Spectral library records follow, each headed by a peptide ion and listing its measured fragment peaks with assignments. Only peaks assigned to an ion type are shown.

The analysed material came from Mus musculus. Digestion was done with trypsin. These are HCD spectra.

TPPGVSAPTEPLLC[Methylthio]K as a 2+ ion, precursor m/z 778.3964
1357.685 / 100 (y13)
727.873 / 83 (y14(2+))
171.113 / 64 (a2)
946.474 / 55 (y8)
1104.540 / 40 (y10)
199.108 / 33 (b2)
211.144 / 27 (int PL)
619.331 / 27 (y5)
679.347 / 18 (y13(2+))
1260.632 / 18 (y12)
296.109 / 16 (y2)
155.082 / 15 (int PG)
147.113 / 14 (y1)
183.149 / 14 (int PL-CO)
1017.516 / 13 (y9)
452.251 / 11 (b5)
351.203 / 10 (int PPGV)
Probability correct: 0.99

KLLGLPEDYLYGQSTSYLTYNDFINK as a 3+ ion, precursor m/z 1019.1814
1014.488 / 100 (y8)
1142.646 / 84 (b10)
525.376 / 83 (b5)
1127.574 / 62 (y9)
261.156 / 58 (y2)
913.442 / 57 (y7)
1029.562 / 46 (b9)
1305.709 / 41 (b11)
1377.671 / 39 (y11)
750.378 / 33 (y6)
1290.637 / 33 (y10)
342.130 / 31 (int PED)
521.308 / 30 (y4)
618.277 / 28 (int PEDYL)
374.240 / 27 (y3)
866.501 / 23 (b8)
505.193 / 22 (int PEDY)
636.336 / 21 (y5)
1478.712 / 20 (y12)
781.339 / 20 (int PEDYLY)
497.381 / 19 (a5)
1565.744 / 19 (y13)
349.150 / 19 (int YGQ)
1490.794 / 18 (b13)
1362.728 / 18 (b12)
377.146 / 14 (int NDF)
494.188 / 12 (int TYND)
355.270 / 12 (b3)
412.292 / 12 (b4)
227.103 / 11 (int PE)
186.087 / 10 (int GQ)
1114.653 / 10 (a10)
Probability correct: 0.99

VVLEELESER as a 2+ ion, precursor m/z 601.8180
86.097 / 100 (imm L/I)
171.149 / 89 (a2)
1004.488 / 86 (y8)
199.144 / 64 (b2)
891.406 / 59 (y7)
762.362 / 45 (y6)
175.119 / 25 (y1)
215.139 / 22 (int LE-CO)
243.133 / 22 (int LE)
633.320 / 19 (y5)
520.237 / 16 (y4)
84.045 / 14 (imm E-H2O)
102.055 / 12 (imm E)
Probability correct: 0.99